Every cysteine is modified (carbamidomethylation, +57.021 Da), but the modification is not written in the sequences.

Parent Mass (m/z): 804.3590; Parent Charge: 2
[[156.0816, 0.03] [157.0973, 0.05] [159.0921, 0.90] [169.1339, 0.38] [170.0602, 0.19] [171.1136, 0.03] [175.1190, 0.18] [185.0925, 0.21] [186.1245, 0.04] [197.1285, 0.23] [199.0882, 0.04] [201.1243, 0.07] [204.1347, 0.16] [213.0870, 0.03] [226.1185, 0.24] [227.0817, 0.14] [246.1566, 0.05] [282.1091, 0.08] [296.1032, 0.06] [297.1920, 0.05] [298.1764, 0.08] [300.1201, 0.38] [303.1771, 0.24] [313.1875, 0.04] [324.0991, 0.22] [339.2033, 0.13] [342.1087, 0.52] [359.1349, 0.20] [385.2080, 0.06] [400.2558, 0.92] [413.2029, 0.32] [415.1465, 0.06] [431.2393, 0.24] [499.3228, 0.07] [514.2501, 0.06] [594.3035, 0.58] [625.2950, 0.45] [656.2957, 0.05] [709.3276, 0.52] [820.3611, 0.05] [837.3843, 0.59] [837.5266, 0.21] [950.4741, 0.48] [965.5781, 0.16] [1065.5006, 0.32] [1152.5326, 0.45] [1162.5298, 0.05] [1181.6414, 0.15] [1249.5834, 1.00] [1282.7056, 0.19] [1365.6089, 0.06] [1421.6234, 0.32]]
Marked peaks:
175.1190,y1 +R
246.1566,y2 +A
303.1771,y3 +G
431.2393,y4 +Q
594.3035,y5 +Y
709.3276,y6 +D
837.3843,y7 +Q
950.4741,y8 +L
1065.5006,y9 +D
1152.5326,y10 +S
1249.5834,y11 +P
625.2950,y11++
1421.6234,y13 +GD
359.1349,b3 +WGD
820.3611,y7-NH3
157.0973,internal PS-CO
185.0925,internal PS
213.0870,internal DP
282.1091,internal DPS-H2O
300.1201,internal DPS
413.2029,internal PSDL
415.1465,internal DPSD
159.0921,immonium W
ID: WGDPSDLQDYQGAR
Confidence: almost certain, 99%
Also possible: none found
PTMs: none
Elemental formula: C69H98N20O25
Calculated mass: 1606.7012 Da
Mass error: +1.4 ppm
Bonds covered: 12 of 13
Source protein: Thioredoxin domain-containing protein (THAPSDRAFT_24932, B8CCU1)
Residues: 94-107
Measured neutral mass: 1606.703 Da

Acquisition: The study asks how marine diatoms respond at the proteome level to scarce zinc and cobalt, and identifies two Zn/Co responsive proteins (ZCRP-A and ZCRP-B). In this dataset, Thalassiosira pseudonana cultures grown with added zinc (no cobalt) or with a range of added cobalt (no zinc) were analysed by label-free global proteomics. Sample conditions: organism: Thalassiosira pseudonana; strain: CCMP1335; material: whole cells; treatment: cobalt added (no zinc); time: log phase; medium: EDTA-buffered trace metal seawater medium. Protein digestion was performed with trypsin. Mass spectrometer used: Q Exactive.